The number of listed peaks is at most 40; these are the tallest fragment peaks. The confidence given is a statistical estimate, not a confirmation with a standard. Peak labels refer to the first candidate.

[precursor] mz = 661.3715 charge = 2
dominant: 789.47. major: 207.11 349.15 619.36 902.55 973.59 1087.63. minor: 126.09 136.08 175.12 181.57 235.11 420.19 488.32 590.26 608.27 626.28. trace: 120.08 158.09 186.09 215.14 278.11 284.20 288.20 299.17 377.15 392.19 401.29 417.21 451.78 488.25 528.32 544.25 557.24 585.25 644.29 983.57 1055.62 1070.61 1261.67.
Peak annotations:
* 175.12 = y1 +R
* 288.20 = y2 +I
* 401.29 = y3 +L
* 488.32 = y4 +S
* 619.36 = y5 +M
* 789.47 = y6 +K[Acetyl]
* 902.55 = y7 +I
* 451.78 = y7++
* 973.59 = y8 +A
* 1087.63 = y9 +N
* 235.11 = b2 +AY
* 349.15 = b3 +N
* 420.19 = b4 +A
* 158.09 = y1-NH3
* 1070.61 = y9-NH3
* 207.11 = a2
* 392.19 = a4
* 186.09 = NA internal
* 278.11 = YN internal
* 284.20 = IK[Acetyl] internal
* 299.17 = NAI internal
* 126.09 = immonium K(ac)-NH3
* 136.08 = immonium Y
Peptide call: AYNAIK[Acetyl]MSLIR (firm)
PTMs: acetylation on K6
Error: +4.6 ppm
Intensity explained: 80%
Bond coverage: 9 of 10
Protein match: Pore membrane protein of 33 kDa (POM33, Q12164)
Residues: 252-262
Organism: Saccharomyces cerevisiae

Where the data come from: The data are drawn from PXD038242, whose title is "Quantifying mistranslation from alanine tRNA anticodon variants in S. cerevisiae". Sample species: Saccharomyces cerevisiae. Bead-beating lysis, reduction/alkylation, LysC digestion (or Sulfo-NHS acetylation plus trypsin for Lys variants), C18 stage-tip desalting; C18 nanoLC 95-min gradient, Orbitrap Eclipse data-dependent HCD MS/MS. The protease here was trypsin. Instrument: Orbitrap Eclipse (fragmentation by HCD).